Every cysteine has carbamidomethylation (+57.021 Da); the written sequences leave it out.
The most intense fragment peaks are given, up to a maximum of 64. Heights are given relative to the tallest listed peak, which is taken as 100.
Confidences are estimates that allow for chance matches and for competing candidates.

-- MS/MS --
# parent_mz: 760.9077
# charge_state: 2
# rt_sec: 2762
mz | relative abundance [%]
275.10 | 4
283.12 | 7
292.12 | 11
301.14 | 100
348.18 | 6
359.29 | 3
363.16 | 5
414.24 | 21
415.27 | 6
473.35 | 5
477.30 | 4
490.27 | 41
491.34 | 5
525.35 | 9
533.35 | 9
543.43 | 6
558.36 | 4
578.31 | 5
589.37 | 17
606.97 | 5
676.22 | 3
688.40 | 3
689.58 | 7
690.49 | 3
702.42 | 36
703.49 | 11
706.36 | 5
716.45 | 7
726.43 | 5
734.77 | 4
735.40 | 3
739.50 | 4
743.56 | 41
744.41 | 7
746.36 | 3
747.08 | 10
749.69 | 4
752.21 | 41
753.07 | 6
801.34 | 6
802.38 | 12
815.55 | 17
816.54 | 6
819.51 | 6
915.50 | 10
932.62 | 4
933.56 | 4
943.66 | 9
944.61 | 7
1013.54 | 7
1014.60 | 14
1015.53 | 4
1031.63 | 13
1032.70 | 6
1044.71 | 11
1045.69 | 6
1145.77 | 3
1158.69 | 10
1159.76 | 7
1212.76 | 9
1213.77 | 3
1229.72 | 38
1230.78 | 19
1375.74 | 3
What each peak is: b2-NH3 at 275.10, b2 at 292.12, y3-NH3 at 359.29, b3 at 363.16, y4-NH3 at 473.35, b4 at 477.30, y4 at 490.27, y4 isotope at 491.34, b5 at 578.31, y5 at 589.37, b6-H2O at 688.40, y6 at 702.42, y6 isotope at 703.49, b6 at 706.36, p-H2O++ at 752.21, b7-H2O at 801.34, b7-NH3 at 802.38, y7 at 815.55, y7 isotope at 816.54, b7 at 819.51, b8-NH3 at 915.50, b8 at 932.62, y8 at 943.66, y8 isotope at 944.61, b9-H2O at 1013.54, b9-NH3 at 1014.60, b9-NH3 isotope at 1015.53, b9 at 1031.63, b9 isotope at 1032.70, y9 at 1044.71, y9 isotope at 1045.69, b10 at 1145.77, y10 at 1158.69, y10 isotope at 1159.76, y11-NH3 at 1212.76, y11-NH3 isotope at 1213.77, y11 at 1229.72, y11 isotope at 1230.78
Best match: YQANTQILVNQTK
Match confidence: 99%
Modifications: none
Chemical formula: C66H109N19O22
Theoretical neutral mass: 1519.7995 Da
Mass error: +0.9 ppm
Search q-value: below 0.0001
Species: Staphylococcus aureus
Neutral mass: 1519.801 Da

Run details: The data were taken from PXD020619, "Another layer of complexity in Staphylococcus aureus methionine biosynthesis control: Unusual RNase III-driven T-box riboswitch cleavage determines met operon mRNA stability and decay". Sample species: Staphylococcus aureus subsp. aureus str. Newman. Recorded for this sample: strain: Newman; material: cells; medium: chemically defined medium without methionine; treatment: methionine addition after methionine deprivation; dose: 10 mM methionine; time: 240 min after methionine addition; method: Orbitrap Elite, label-free. The proteins had been digested by trypsin. MS/MS fragmentation: CID. MS2 resolution: low (0.5 m/z tolerance).